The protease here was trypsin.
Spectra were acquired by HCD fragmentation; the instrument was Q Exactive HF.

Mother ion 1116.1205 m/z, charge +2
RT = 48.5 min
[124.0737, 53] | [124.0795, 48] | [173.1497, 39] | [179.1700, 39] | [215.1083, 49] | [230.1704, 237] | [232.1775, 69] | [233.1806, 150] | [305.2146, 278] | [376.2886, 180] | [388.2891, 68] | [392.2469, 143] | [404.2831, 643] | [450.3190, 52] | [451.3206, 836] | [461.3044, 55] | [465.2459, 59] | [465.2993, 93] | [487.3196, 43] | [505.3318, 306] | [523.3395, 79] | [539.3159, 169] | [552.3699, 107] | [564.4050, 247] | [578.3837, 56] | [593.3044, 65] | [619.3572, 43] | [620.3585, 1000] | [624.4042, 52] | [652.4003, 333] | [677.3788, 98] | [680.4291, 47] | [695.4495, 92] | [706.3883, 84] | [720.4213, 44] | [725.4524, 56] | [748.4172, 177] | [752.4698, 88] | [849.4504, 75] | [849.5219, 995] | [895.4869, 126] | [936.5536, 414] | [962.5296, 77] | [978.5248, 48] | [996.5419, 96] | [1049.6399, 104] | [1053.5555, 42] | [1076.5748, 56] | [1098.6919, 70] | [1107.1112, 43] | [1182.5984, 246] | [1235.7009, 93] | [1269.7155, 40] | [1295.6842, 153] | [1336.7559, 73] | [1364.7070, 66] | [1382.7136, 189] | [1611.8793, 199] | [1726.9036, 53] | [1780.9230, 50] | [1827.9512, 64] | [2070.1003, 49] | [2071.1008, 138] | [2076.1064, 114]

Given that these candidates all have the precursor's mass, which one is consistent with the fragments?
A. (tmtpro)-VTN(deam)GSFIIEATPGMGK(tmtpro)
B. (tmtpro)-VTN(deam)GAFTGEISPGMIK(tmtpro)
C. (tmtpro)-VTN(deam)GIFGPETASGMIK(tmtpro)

B
Per candidate, the matched b and y ions number 9 for A, 24 for B and 12 for C.

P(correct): 0.99
Fragment annotation:
ion	m/z
tag ion	305.2146
a1	376.2886
b1	404.2831
y1	451.3206
b2-18	487.3196
b2	505.3318
y2	564.4050
b3	620.3585
b4	677.3788
y3	695.4495
a5	720.4213
b5	748.4172
y4	752.4698
y5	849.5219
b6	895.4869
y6	936.5536
b7-18	978.5248
b7	996.5419
y7	1049.6399
b8	1053.5555
parent-18^2	1107.1112
b9	1182.5984
y9	1235.7009
b10	1295.6842
y10	1336.7559
b11-18	1364.7070
b11	1382.7136
y13	1611.8793
y14	1726.9036
b15	1780.9230
y15	1827.9512